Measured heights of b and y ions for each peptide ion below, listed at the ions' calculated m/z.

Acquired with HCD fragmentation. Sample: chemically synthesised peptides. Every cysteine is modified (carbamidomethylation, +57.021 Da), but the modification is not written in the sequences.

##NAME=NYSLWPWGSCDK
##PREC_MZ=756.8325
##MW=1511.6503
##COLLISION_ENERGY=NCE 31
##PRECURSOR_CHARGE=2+
- mz 147.113 intens 1 y1+
- mz 278.114 intens 26 b2+
- mz 365.146 intens 8 b3+
- mz 422.170 intens 5 y3+
- mz 425.182 intens 2 y7++
- mz 478.230 intens 2 b4+
- mz 509.202 intens 5 y4+
- mz 518.221 intens 2 y8++
- mz 566.224 intens 16 y5+
- mz 664.309 intens 4 b5+
- mz 752.303 intens 10 y6+
- mz 849.356 intens 100 y7+
- mz 1035.435 intens 30 y8+
- mz 1148.519 intens 7 y9+
- mz 1235.551 intens 17 y10+

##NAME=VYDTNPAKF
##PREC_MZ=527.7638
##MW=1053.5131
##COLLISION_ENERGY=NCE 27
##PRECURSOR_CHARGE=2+
- mz 166.086 intens 12 y1+
- mz 263.139 intens 23 b2+
- mz 294.181 intens 9 y2+
- mz 365.218 intens 1 y3+
- mz 378.166 intens 8 b3+
- mz 462.271 intens 20 y4+
- mz 478.230 intens 5 y8++
- mz 479.214 intens 3 b4+
- mz 576.314 intens 6 y5+
- mz 593.257 intens 5 b5+
- mz 677.362 intens 16 y6+
- mz 761.346 intens 4 b7+
- mz 792.389 intens 100 y7+
- mz 889.441 intens 2 b8+
- mz 955.452 intens 44 y8+

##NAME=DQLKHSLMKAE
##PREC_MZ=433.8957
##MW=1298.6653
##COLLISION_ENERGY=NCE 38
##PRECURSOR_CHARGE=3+
- mz 148.060 intens 100 y1+
- mz 219.098 intens 40 y2+
- mz 244.093 intens 55 b2+
- mz 311.669 intens 4 b5++
- mz 347.193 intens 52 y3+
- mz 357.177 intens 8 b3+
- mz 408.208 intens 23 y7++
- mz 478.233 intens 37 y4+
- mz 591.317 intens 8 y5+
- mz 622.331 intens 3 b5+
- mz 678.349 intens 16 y6+
- mz 709.363 intens 5 b6+
- mz 815.408 intens 10 y7+
- mz 822.447 intens 5 b7+

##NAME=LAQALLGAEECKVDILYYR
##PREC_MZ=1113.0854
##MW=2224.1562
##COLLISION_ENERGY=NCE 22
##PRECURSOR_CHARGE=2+
- mz 175.119 intens 12 y1+
- mz 313.187 intens 21 b3+
- mz 338.182 intens 11 y2+
- mz 384.224 intens 21 b4+
- mz 497.308 intens 39 b5+
- mz 501.246 intens 27 y3+
- mz 610.392 intens 37 b6+
- mz 614.330 intens 24 y4+
- mz 667.414 intens 17 b7+
- mz 727.414 intens 57 y5+
- mz 738.451 intens 19 b8+
- mz 842.441 intens 25 y6+
- mz 864.935 intens 20 y14++
- mz 921.477 intens 19 y15++
- mz 941.509 intens 16 y7+
- mz 956.995 intens 18 y16++
- mz 996.536 intens 23 b10+
- mz 1021.025 intens 27 y17++
- mz 1056.543 intens 12 y18++
- mz 1229.635 intens 33 y9+
- mz 1358.677 intens 33 y10+
- mz 1383.730 intens 25 b13+
- mz 1487.720 intens 34 y11+
- mz 1498.757 intens 64 b14+
- mz 1558.757 intens 21 y12+
- mz 1611.841 intens 11 b15+
- mz 1615.778 intens 100 y13+
- mz 1724.925 intens 13 b16+
- mz 1728.863 intens 52 y14+

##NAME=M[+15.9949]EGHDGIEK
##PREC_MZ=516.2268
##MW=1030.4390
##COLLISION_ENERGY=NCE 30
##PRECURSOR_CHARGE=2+
- mz 147.113 intens 100 y1+
- mz 276.155 intens 19 y2+
- mz 446.261 intens 15 y4+
- mz 755.368 intens 80 y7+
- mz 885.341 intens 21 b8+

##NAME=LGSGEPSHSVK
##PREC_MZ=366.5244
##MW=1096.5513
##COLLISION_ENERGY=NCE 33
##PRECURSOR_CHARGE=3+
- mz 147.113 intens 26 y1+
- mz 171.113 intens 17 b2+
- mz 246.181 intens 6 y2+
- mz 258.145 intens 3 b3+
- mz 327.682 intens 32 y6++
- mz 333.213 intens 15 y3+
- mz 464.230 intens 3 y9++
- mz 470.272 intens 18 y4+
- mz 557.304 intens 20 y5+
- mz 654.357 intens 100 y6+
- mz 783.400 intens 5 y7+
- mz 840.421 intens 8 y8+

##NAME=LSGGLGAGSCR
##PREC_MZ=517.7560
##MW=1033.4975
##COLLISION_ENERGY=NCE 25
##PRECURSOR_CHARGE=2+
- mz 175.119 intens 2 y1+
- mz 201.123 intens 25 b2+
- mz 258.145 intens 2 b3+
- mz 275.624 intens 1 y5++
- mz 304.134 intens 1 y6++
- mz 315.166 intens 28 b4+
- mz 335.150 intens 2 y2+
- mz 360.677 intens 3 y7++
- mz 389.187 intens 1 y8++
- mz 417.698 intens 11 y9++
- mz 422.182 intens 5 y3+
- mz 428.250 intens 16 b5+
- mz 461.214 intens 13 y10++
- mz 479.203 intens 35 y4+
- mz 485.272 intens 3 b6+
- mz 550.240 intens 20 y5+
- mz 556.309 intens 4 b7+
- mz 607.262 intens 100 y6+
- mz 613.330 intens 1 b8+
- mz 700.362 intens 1 b9+
- mz 720.346 intens 11 y7+
- mz 777.367 intens 9 y8+
- mz 834.389 intens 43 y9+
- mz 860.393 intens 1 b10+
- mz 921.421 intens 23 y10+

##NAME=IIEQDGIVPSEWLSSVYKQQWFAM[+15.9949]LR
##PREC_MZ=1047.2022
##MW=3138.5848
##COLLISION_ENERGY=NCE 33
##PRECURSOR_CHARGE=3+
- mz 175.119 intens 16 y1+
- mz 227.175 intens 47 b2+
- mz 288.203 intens 4 y2+
- mz 356.218 intens 20 b3+
- mz 435.238 intens 5 y3+
- mz 484.277 intens 5 b4+
- mz 506.276 intens 13 y4+
- mz 653.344 intens 11 y5+
- mz 656.325 intens 14 b6+
- mz 830.419 intens 7 y13++
- mz 839.423 intens 15 y6+
- mz 886.961 intens 6 y14++
- mz 967.482 intens 15 y7+
- mz 980.001 intens 9 y15++
- mz 1044.522 intens 7 y16++
- mz 1088.038 intens 8 y17++
- mz 1095.540 intens 28 y8+
- mz 1136.565 intens 100 y18++
- mz 1186.099 intens 43 y19++
- mz 1223.635 intens 16 y9+
- mz 1271.152 intens 12 y21++
- mz 1328.665 intens 11 y22++
- mz 1353.184 intens 7 b23++
- mz 1386.699 intens 28 y10+
- mz 1485.767 intens 8 y11+
- mz 1572.799 intens 10 y12+
- mz 1659.831 intens 22 y13+